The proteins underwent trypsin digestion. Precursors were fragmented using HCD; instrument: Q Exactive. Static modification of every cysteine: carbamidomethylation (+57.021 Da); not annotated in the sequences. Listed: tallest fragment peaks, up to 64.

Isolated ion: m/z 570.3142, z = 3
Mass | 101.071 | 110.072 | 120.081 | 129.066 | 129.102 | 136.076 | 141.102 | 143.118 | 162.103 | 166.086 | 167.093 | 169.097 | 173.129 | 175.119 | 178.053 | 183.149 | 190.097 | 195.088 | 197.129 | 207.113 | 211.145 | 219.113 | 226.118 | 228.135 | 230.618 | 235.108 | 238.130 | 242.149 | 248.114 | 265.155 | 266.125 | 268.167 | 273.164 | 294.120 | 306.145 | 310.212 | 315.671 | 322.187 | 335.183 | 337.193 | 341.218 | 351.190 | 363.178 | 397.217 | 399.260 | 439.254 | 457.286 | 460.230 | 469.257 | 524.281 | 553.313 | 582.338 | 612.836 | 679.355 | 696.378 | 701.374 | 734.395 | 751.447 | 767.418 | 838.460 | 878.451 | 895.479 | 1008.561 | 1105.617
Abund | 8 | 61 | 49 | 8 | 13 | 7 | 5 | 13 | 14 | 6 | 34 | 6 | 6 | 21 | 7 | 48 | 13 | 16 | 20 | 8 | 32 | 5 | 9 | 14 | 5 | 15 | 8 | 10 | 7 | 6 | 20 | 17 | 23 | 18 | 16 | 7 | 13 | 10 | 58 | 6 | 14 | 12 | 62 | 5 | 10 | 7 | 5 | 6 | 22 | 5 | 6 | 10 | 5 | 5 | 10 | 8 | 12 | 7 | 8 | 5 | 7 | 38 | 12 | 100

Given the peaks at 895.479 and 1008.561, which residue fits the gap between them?
Delta = 113.082; match: leucine or isoleucine (L/I) (residue mass 113.084).

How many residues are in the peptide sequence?
A total of 17 residues.

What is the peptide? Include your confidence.
1. AGLPAGHPLGAANLFFR: 99%

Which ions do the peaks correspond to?
a2 at 101.071 | imm. H at 110.072 | imm. F at 120.081 | b2 at 129.066 | PA-28 internal at 141.102 | GH-28 internal at 167.093 | PA internal at 169.097 | y1 at 175.119 | LP-28 internal at 183.149 | GH internal at 195.088 | LP internal at 211.145 | PAG internal at 226.118 | NL internal at 228.135 | b3 at 242.149 | AGH internal at 266.125 | GLP internal at 268.167 | y2 at 322.187 | b8(2+) at 351.190 | PAGH internal at 363.178 | PAGHP internal at 460.230 | y3 at 469.257 | PLGAAN internal at 524.281 | y10(2+) at 553.313 | y4 at 582.338 | y5-17 at 679.355 | y5 at 696.378 | b8 at 701.374 | y14(2+) at 734.395 | y6 at 767.418 | y7 at 838.460 | y8-17 at 878.451 | y8 at 895.479 | y9 at 1008.561 | y10 at 1105.617

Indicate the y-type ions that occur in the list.
y1, y2, y3, y4, y5, y6, y7, y8, y9, y10 and y14.

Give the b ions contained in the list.
b2, b3 and b8.